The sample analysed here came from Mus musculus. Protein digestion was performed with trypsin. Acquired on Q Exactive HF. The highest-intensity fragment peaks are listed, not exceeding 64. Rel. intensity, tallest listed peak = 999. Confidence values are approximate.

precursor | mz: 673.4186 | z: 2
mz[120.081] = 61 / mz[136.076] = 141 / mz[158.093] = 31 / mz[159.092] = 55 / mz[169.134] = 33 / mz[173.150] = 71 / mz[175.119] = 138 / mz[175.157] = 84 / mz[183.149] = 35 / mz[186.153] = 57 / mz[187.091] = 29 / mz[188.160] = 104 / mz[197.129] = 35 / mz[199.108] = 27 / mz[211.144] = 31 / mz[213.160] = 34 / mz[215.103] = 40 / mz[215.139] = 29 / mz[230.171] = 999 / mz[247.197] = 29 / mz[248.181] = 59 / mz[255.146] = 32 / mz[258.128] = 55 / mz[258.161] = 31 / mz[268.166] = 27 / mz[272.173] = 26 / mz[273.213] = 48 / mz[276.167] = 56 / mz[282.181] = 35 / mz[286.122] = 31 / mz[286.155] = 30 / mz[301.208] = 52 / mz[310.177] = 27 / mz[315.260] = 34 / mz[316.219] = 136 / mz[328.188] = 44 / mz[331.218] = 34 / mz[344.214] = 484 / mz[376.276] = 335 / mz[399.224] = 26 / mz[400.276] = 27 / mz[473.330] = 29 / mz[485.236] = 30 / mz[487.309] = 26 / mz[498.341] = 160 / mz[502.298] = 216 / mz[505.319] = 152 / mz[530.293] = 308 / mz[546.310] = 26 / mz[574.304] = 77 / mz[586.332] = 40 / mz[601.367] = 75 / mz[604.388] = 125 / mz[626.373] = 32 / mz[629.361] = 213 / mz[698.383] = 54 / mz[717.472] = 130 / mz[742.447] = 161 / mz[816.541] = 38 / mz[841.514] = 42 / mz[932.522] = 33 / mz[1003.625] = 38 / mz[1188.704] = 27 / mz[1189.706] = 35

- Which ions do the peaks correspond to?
  159.092 (imm. W); 213.160 (internal-VL); 230.171 (intact tag); 258.161 (internal-WV-CO); 286.155 (internal-WV); 316.219 (a1); 344.214 (b1); 376.276 (y1); 487.309 (y2-H2O); 502.298 (a2); 505.319 (y2); 530.293 (b2); 601.367 (a3); 604.388 (y3); 629.361 (b3); 717.472 (y4); 742.447 (b4); 816.541 (y5); 841.514 (b5)

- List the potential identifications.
  [TMT6plex]-NWVLVEK[TMT6plex], 0.99

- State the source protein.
  Adenosine kinase (Adk, P55264), residues 171 to 177.

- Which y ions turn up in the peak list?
  y1, y2, y3, y4 and y5.

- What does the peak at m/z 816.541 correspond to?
  m/z 816.541: y5, the last 5 residues (VLVEK), charge 1+.